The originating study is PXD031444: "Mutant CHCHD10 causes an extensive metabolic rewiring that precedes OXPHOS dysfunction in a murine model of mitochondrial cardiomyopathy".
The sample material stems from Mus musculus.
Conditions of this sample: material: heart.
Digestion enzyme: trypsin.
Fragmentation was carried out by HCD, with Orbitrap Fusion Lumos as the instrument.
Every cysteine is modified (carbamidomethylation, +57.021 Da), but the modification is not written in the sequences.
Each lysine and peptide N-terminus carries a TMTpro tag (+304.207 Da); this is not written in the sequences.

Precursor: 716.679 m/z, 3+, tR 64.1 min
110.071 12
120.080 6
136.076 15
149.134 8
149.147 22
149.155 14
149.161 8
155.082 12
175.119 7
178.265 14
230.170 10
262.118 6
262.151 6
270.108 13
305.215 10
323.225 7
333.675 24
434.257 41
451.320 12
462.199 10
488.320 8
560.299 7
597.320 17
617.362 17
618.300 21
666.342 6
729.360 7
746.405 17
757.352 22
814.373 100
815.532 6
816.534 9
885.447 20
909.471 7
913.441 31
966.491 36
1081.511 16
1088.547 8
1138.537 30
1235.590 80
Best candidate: EYCGVPGDGYEELIRS - 99%
Mods: only the fixed ones | Chemical formula: C87[13C]7H143N21[15N]2O32S | Calculated monoisotopic mass: 2147.0166 Da | Matched intensity: 73% | Cleavages seen: 13 of 15 | Neutral mass: 2147.015 Da | Residues the ladder does not order: R15-S16
Fragment ions: 136.076 Imm-Y | 155.082 int(PG) | 262.151 y2 | 270.108 int(PGD) | 305.215 cleaved tag | 434.257 b1 | 488.320 y4 | 597.320 b2 | 617.362 y5 | 618.300 y11^2 | 729.360 a3 | 746.405 y6 | 757.352 b3 | 814.373 b4 | 885.447 a5 | 909.471 y7 | 913.441 b5 | 966.491 y8 | 1081.511 y9 | 1138.537 y10 | 1235.590 y11